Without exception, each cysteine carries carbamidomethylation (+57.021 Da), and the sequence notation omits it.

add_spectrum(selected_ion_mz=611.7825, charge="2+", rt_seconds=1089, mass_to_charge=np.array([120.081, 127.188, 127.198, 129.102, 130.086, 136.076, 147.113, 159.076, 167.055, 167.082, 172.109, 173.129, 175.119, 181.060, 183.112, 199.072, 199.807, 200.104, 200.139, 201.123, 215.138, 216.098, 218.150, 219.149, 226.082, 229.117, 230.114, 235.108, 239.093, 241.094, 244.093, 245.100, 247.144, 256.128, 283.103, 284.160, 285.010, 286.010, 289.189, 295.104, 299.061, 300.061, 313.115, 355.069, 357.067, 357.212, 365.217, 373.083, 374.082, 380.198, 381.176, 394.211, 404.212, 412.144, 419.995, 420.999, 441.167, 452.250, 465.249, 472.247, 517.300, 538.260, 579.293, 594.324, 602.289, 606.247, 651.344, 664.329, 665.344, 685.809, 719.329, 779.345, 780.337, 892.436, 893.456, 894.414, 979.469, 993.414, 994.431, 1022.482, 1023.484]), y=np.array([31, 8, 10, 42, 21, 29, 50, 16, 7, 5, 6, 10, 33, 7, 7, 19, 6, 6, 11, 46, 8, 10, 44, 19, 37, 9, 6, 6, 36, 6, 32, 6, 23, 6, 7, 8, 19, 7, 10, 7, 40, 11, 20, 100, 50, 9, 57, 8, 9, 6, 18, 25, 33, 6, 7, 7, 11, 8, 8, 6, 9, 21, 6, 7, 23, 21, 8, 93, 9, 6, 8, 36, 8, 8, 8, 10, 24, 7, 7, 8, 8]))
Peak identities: {"y1": 147.113, "y2": 218.150, "y3": 289.189, "y4": 452.250, "y6": 664.329, "y8": 892.436, "y9": 979.469, "b2": 244.093, "y1-H2O": 129.102, "y1-NH3": 130.086, "y2-H2O": 200.139, "y2-NH3": 201.123, "y7-H2O²⁺": 381.176, "y10-H2O²⁺": 538.260, "b2-H2O": 226.082, "b3-H2O": 313.115, "a2": 216.098, "Y immonium": 136.076}
Suggested sequence: ENSLDPDYAAK (99%)
Formula: C52H79N13O21; Calculated monoisotopic mass: 1221.5513 Da; Error: -0.7 ppm; Intensity explained: 36%; Backbone bonds with an ion: 7 of 10; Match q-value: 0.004; Neutral mass: 1221.550 Da; Residues whose order the peaks leave open: E1-N2, L4-D5, P6-D7

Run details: Proteolysis: trypsin. Fragmentation type: HCD.